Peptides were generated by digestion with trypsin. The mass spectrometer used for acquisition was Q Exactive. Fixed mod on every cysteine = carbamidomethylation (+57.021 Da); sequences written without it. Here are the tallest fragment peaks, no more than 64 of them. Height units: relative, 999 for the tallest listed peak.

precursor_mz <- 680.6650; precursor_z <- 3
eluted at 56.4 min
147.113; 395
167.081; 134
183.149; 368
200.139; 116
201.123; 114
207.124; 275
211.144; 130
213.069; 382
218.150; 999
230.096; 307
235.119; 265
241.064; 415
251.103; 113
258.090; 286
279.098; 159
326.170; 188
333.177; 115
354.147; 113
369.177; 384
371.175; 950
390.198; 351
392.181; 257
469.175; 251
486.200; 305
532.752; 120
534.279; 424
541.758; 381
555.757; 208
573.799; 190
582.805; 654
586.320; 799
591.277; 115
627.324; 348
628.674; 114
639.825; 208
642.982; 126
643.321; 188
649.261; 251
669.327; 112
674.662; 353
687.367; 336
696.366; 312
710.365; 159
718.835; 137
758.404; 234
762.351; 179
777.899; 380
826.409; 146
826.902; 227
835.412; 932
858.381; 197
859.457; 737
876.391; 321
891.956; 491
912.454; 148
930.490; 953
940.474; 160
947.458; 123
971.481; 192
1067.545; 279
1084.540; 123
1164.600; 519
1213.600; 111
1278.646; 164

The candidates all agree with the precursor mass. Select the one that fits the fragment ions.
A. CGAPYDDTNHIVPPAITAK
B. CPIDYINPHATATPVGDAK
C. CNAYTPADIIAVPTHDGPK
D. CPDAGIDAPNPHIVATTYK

Which one? B, CPIDYINPHATATPVGDAK. b and y ions matched in the spectrum: 4 for A, 28 for B, 3 for C and 5 for D.

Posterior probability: 0.99
Ions assigned:
  147.113 y_1
  183.149 PI-CO internal
  200.139 y_2-H2O
  201.123 y_2-NH3
  207.124 PH-CO internal
  211.144 PI internal
  218.150 y_2
  230.096 a_2
  235.119 PH internal
  251.103 DY-CO internal
  258.090 b_2
  279.098 DY internal
  326.170 PID internal
  333.177 y_3
  369.177 PVGD internal
  371.175 b_3
  390.198 y_4
  392.181 IDY internal
  486.200 b_4
  534.279 y_11++
  555.757 b_9++
  573.799 y_12-H2O++
  582.805 y_12++
  586.320 y_6
  591.277 b_10++
  627.324 y_18+++
  639.825 y_13++
  649.261 b_5
  674.662 precursor-H2O+++
  687.367 y_7
  696.366 y_14++
  718.835 b_13-H2O++
  758.404 y_8
  762.351 b_6
  777.899 y_15++
  826.409 y_16-H2O++
  826.902 y_16-NH3++
  835.412 y_16++
  858.381 b_7-H2O
  859.457 y_9
  876.391 b_7
  891.956 y_17++
  930.490 y_10
  940.474 y_18++
  1067.545 y_11
  1164.600 y_12
  1278.646 y_13